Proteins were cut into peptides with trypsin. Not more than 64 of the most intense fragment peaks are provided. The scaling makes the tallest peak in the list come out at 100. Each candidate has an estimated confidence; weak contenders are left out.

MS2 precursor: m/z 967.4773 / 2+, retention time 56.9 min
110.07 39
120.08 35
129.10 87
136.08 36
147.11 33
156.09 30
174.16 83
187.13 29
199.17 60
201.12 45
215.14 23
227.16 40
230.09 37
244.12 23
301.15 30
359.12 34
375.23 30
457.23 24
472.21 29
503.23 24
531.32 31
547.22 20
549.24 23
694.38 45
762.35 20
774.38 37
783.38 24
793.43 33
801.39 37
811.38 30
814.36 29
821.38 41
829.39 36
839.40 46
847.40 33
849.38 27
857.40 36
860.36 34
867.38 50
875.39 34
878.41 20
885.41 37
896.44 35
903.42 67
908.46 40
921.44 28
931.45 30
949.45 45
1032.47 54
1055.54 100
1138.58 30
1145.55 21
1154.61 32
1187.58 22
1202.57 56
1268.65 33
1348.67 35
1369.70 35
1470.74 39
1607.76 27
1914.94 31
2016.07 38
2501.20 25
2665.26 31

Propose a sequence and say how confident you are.
VSNYTTNVFDVYGVIDK
Confidence: secure

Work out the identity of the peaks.
120.08 (imm(F)), 129.10 (y1-H2O), 136.08 (imm(Y)), 301.15 (b3), 375.23 (y3), 531.32 (y5), 694.38 (y6), 762.35 (b7-H2O), 908.46 (y8), 1055.54 (y9), 1154.61 (y10), 1268.65 (y11), 1369.70 (y12), 1470.74 (y13)

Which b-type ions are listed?
b3.

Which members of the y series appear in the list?
y3, y5, y6, y8, y9, y10, y11, y12 and y13.

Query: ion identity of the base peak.
The peak at m/z 1055.54 comes from y9, that is, the last 9 residues (FDVYGVIDK), charge 1+.

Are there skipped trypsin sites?
None.